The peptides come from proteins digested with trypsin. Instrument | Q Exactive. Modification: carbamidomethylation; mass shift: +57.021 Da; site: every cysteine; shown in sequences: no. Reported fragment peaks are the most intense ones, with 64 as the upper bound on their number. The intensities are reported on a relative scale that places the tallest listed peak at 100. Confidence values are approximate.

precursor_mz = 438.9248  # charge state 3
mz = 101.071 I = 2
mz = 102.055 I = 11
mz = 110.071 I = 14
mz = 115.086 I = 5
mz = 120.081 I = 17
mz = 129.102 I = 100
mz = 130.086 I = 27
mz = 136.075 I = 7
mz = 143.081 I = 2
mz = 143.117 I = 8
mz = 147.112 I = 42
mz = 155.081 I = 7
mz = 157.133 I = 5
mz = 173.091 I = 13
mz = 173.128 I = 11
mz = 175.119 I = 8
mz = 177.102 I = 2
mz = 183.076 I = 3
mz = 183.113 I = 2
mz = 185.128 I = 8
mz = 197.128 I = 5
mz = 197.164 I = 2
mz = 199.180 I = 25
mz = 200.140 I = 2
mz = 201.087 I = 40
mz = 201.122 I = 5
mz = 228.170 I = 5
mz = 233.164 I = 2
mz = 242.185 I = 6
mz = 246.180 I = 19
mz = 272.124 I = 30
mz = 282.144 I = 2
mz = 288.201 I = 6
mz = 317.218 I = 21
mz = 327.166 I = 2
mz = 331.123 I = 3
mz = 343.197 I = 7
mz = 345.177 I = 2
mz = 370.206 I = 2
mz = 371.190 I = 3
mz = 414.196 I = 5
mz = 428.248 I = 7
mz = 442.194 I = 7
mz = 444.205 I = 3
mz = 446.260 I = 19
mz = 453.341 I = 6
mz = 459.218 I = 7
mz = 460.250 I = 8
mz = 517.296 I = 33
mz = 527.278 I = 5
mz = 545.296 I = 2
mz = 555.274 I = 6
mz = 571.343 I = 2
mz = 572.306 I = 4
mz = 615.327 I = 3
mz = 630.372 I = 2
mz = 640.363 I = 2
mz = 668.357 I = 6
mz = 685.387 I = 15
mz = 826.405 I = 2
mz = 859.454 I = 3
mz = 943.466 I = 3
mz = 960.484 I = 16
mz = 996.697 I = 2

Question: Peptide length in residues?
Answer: Length: 12 residues.

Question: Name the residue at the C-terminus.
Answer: Lysine, i.e. K.

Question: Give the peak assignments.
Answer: y1 (147.112); y2 (246.180); y3 (317.218); y4 (446.260); y5 (517.296); y8 (859.454); b5 (571.343); b6 (685.387); b6 2+ (343.197); y1-H2O (129.102); y1-NH3 (130.086); y2-H2O (228.170); y4-H2O (428.248); y9-NH3 (943.466); b6-NH3 (668.357); a2 (199.180); internal AEA (272.124); internal KTD-H2O (327.166); internal TDN (331.123); internal KTD (345.177); internal AEAV (371.190); internal DNLA (414.196); internal TDNL (444.205); internal KTDN (459.218); E immonium (102.055)

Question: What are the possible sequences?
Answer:
1) LLKTDNLAEAVK - 99%

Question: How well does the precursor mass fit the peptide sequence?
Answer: Theory gives m/z 438.9258; the error is then -2.2 ppm.

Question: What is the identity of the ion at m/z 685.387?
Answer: The m/z 685.387 peak is b6, meaning the first 6 residues (LLKTDN), charge 1+.